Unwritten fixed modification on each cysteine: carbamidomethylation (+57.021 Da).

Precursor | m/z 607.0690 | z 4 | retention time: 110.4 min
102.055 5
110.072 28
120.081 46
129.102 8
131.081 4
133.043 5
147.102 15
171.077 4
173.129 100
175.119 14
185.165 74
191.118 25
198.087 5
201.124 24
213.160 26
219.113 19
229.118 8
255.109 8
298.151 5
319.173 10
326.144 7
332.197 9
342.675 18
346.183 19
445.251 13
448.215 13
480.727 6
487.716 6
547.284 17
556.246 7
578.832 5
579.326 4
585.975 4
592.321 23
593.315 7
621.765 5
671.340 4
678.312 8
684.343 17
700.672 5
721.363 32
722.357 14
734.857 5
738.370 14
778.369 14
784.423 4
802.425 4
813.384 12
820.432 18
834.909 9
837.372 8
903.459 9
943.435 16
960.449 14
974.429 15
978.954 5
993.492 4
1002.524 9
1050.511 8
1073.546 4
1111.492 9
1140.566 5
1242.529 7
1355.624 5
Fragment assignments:
y1 +R	175.119
y3 +GS	319.173
y4 +E	448.215
y5 +V	547.284
y6 +H	684.343
y6++	342.675
y7 +E	813.384
y8 +F	960.449
y8++	480.727
y9 +L	1073.546
y15+++	585.975
y18++ +DND	1050.511
y18+++	700.672
y19+++ +I	738.370
b2 +IV	213.160
y8-NH3	943.435
a2	185.165
immonium E	102.055
immonium H	110.072
immonium F	120.081
Putative peptide: IVIDNDNRPTLTLFEHVEGSR [confident]
PTMs: none
Calculated monoisotopic mass: 2424.2397 Da
Precursor mass error: +2.9 ppm
Share of listed intensity explained: 40%
Bond coverage: 11 of 20
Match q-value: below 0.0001
Stretches of unproven order: I1-V2, D4-D6, N7-T12, G19-S20
Likely also present: AFLVDKDNVVEFVGNR [z=3] - b2 219.113, b3 332.197, y3 346.183, y4 445.251, y5 592.321, y6 721.363, y7 820.432, b8 903.459, b9 1002.524

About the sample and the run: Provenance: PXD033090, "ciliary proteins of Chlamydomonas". The sample was taken from Chlamydomonas reinhardtii. Recorded for this sample: strain: 21gr (CC-1690, mt+); genotype: wild type; material: cilia. Proteolysis was carried out with trypsin. Acquisition: HCD on Q Exactive HF.